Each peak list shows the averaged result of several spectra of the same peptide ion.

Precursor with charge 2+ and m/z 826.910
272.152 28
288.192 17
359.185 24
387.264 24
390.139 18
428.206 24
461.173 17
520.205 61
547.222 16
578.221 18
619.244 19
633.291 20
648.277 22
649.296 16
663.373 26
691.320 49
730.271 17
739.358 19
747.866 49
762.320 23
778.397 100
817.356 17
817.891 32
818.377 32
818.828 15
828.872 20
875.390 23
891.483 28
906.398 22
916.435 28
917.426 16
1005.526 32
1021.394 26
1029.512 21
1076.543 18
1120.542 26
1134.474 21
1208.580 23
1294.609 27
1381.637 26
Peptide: SALSSSDNIDFEVLR 0.99
Modified residues: none; Chemical formula: C70H113N19O27; Calculated mass: 1651.8053 Da; Explained intensity: 59%; Cleavages seen: 10 of 14
Peak labels:
288.192: y2
387.264: y3
663.373: y5
778.397: y6
891.483: y7
1005.526: y8
1120.542: y9
1294.609: y11
1381.637: y12
691.320: y12++
747.866: y13++
272.152: b3
359.185: b4
648.277: b7
762.320: b8
875.390: b9
739.358: y13-NH3++
428.206: b5-H2O
817.891: p-H2O++
818.377: p-NH3++

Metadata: Origin (species): Zea mays. The fragments were produced by CID.